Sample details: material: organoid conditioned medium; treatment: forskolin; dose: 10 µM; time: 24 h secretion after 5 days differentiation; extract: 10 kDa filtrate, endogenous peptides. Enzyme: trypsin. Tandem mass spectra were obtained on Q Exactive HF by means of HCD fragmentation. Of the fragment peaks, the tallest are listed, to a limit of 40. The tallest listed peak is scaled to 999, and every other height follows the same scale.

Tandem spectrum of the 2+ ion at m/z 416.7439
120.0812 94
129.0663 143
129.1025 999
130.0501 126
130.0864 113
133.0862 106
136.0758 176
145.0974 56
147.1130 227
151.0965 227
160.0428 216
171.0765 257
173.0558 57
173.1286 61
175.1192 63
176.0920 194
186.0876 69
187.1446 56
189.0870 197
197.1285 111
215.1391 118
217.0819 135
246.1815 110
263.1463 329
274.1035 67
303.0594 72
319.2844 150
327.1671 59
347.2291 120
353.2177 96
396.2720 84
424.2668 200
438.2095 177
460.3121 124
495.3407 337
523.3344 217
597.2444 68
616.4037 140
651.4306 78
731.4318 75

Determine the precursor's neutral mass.
From (m/z − 1.00728) × 2 we get 831.473 Da.

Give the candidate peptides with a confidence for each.
TDGVITVK [firm]

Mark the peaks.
{"y1": 147.1130, "y2": 246.1815, "y3": 347.2291, "y4": 460.3121, "y6": 616.4037, "y7": 731.4318, "b2": 217.0819, "b3": 274.1035, "y1-H2O": 129.1025, "y1-NH3": 130.0864, "a2": 189.0870}

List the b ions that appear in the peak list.
b2 and b3.